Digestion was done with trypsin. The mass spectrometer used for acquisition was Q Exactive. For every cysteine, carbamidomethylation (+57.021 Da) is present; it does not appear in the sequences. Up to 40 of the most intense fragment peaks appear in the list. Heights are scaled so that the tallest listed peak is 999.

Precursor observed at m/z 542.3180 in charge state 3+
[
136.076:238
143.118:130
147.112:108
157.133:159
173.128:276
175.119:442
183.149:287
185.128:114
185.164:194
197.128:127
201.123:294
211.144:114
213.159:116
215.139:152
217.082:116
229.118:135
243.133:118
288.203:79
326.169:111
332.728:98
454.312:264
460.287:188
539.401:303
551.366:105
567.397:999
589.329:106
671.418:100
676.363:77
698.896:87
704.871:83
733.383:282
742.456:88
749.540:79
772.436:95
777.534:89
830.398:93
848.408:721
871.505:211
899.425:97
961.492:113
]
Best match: ARILIPIDGSETALR [0.99]
PTMs: none; Calculated mass: 1623.9308 Da; Share of listed intensity explained: 69%; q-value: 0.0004; Observed mass: 1623.932 Da; Order taken from the database: A1-L4, T12-A13
Interpreted peaks: 157.133 (internal-AL-CO); 175.119 (y1); 183.149 (internal-IP-CO); 185.128 (internal-AL); 201.123 (internal-ID-CO); 211.144 (internal-IP); 217.082 (internal-SE); 229.118 (internal-ID); 288.203 (y2); 326.169 (internal-PID); 332.728 (b6^2+); 454.312 (b4); 460.287 (y4); 539.401 (a5); 567.397 (b5); 589.329 (y5); 676.363 (y6); 733.383 (y7); 749.540 (a7); 777.534 (b7); 830.398 (y8-H2O); 848.408 (y8); 961.492 (y9)